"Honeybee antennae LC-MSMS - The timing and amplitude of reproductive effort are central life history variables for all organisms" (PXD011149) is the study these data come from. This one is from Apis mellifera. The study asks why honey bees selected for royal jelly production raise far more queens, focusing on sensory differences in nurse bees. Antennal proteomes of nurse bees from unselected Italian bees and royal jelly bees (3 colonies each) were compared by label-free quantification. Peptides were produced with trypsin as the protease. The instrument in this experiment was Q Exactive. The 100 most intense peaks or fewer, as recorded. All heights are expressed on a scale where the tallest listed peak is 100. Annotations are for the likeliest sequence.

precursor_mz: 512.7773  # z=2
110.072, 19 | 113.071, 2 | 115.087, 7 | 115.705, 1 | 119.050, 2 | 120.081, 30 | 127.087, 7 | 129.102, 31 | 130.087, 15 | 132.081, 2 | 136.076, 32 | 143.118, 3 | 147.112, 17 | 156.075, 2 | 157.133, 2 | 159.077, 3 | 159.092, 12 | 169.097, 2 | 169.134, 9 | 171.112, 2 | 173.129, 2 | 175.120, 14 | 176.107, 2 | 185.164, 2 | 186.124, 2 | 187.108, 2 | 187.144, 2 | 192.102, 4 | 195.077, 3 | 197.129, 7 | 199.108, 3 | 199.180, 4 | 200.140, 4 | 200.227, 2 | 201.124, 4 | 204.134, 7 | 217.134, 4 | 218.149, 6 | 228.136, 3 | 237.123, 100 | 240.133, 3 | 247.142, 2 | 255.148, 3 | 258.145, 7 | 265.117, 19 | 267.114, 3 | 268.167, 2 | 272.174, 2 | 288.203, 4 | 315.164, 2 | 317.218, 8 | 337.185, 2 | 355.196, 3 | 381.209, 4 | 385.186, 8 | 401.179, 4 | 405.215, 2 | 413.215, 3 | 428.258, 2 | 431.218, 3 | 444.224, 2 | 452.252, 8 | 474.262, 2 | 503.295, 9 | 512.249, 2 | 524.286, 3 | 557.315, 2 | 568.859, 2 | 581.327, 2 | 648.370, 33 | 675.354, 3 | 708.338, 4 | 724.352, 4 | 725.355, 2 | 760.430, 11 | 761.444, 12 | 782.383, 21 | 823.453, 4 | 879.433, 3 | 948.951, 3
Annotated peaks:
ion	m/z
y1	147.112
y2	204.134
y3	317.218
y4	503.295
y7	760.430
b2	265.117
b6	708.338
y1-18	129.102
y1-17	130.087
y2-18	186.124
y2-17	187.108
a2	237.123
int. LG-28	143.118
int. GT	159.077
int. LG	171.112
int. TV-28	173.129
int. TV	201.124
int. GTV-18	240.133
int. GTV	258.145
int. GTVW	444.224
immonium Y	136.076
immonium W	159.092
Candidates, best first:
1. TYGTVWLGK	99%
PTMs: none | Chemical formula: C49H73N11O13 | Calculated monoisotopic mass: 1023.5389 Da | Mass error: +1.1 ppm | Intensity explained: 50% | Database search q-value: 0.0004 | From protein: Staphylococcal nuclease domain-containing protein 1 (LOC552259, A0A7M7R8D2) | Position in protein: 97-105 | Protein's organism: Apis mellifera | Neutral mass: 1023.540 Da | Order not shown by the fragments: T1-Y2, G3-V5